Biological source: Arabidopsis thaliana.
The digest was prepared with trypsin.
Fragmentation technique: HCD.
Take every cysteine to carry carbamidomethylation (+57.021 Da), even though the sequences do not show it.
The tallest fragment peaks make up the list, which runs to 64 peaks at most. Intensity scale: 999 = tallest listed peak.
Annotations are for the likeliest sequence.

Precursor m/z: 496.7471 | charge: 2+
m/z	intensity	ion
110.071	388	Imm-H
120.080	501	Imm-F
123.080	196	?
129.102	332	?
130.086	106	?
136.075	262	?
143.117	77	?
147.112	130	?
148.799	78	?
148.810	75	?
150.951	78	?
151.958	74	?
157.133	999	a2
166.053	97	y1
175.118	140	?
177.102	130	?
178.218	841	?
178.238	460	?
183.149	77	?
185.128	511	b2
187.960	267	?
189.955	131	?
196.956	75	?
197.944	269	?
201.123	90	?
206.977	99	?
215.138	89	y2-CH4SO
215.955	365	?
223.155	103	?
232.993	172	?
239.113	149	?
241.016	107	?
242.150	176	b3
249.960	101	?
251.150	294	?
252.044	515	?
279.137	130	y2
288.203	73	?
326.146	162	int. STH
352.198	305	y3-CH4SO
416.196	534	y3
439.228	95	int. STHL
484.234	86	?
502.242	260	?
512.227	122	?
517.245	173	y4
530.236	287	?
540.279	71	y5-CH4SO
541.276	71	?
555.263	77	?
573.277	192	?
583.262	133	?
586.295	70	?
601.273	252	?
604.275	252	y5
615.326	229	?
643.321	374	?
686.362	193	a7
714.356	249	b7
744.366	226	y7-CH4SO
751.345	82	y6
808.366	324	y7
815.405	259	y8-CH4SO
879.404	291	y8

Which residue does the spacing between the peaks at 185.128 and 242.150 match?
The match is glycine (G): gap 57.022, residue mass 57.021.

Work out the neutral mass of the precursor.
991.480 Da, from (m/z − 1.00728) × 2.

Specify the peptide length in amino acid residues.
The peptide is 9 residues long.

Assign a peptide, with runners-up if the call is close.
IAGFSTHLM(+15.99) - confident

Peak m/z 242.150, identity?
m/z 242.150 is b3: the first 3 residues (IAG), charge 1+.